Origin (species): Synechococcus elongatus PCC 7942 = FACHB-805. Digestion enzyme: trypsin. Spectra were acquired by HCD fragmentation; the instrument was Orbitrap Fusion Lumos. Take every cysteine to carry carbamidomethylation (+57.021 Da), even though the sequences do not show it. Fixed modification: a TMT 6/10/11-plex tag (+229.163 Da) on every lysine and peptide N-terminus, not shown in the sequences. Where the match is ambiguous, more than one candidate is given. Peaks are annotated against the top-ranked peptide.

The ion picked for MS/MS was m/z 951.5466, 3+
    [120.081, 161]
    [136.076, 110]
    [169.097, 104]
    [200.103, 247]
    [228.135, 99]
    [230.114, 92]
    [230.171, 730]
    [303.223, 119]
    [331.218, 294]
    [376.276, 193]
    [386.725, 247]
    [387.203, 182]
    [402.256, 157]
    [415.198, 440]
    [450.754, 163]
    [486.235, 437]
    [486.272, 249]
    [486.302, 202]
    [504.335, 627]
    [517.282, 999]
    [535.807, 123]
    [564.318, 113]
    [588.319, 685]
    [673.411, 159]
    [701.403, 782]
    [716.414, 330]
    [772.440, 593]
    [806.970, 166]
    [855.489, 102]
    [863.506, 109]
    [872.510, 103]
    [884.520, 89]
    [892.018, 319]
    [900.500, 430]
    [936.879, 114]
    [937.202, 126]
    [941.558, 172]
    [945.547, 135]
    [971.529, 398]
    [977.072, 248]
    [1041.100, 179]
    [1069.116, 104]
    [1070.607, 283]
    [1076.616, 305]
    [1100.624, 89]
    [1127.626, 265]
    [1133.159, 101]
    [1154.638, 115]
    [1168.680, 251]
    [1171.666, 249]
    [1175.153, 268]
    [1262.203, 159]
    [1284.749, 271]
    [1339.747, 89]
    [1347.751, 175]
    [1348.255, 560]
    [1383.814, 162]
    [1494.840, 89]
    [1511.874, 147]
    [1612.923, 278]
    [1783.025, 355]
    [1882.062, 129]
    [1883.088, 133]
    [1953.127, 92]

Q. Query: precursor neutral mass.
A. 2851.618 Da, obtained as 3 × (m/z − 1.00728).

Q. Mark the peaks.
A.
376.276  y(1)+ +K
504.335  y(2)+ +Q
716.414  y(4)+ +PD
872.510  y(5)+ +R
1100.624  y(7)+ +EV
1171.666  y(8)+ +A
1284.749  y(9)+ +L
1383.814  y(10)+ +V
1511.874  y(11)+ +Q
1612.923  y(12)+ +T
806.970  y(12)++
863.506  y(13)++ +I
1783.025  y(14)+ +G
892.018  y(14)++
941.558  y(15)++ +V
1953.127  y(16)+ +A
977.072  y(16)++
1041.100  y(17)++ +Q
1076.616  y(18)++ +A
1133.159  y(19)++ +I
1168.680  y(20)++ +A
331.218  b(1)+ +T
402.256  b(2)+ +A
517.282  b(3)+ +D
588.319  b(4)+ +A
701.403  b(5)+ +I
772.440  b(6)+ +A
900.500  b(7)+ +Q
971.529  b(8)+ +A
1070.607  b(9)+ +V
1127.626  b(10)+ +G
1882.062  b(17)+
1069.116  b(19)++ +VR
1175.153  b(21)++ +PD
855.489  y(5)-NH3+
1154.638  y(8)-NH3+
1494.840  y(11)-NH3+
303.223  a(1)+
673.411  a(5)+
945.547  precursor-H2O+++
200.103  internal AQ
228.135  internal QV
230.114  internal TQ
230.171  tag ion
1883.088  b(17)+ iso1

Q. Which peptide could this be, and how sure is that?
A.
- TADAIAQAVGITQVLAEVRPDQK (99%)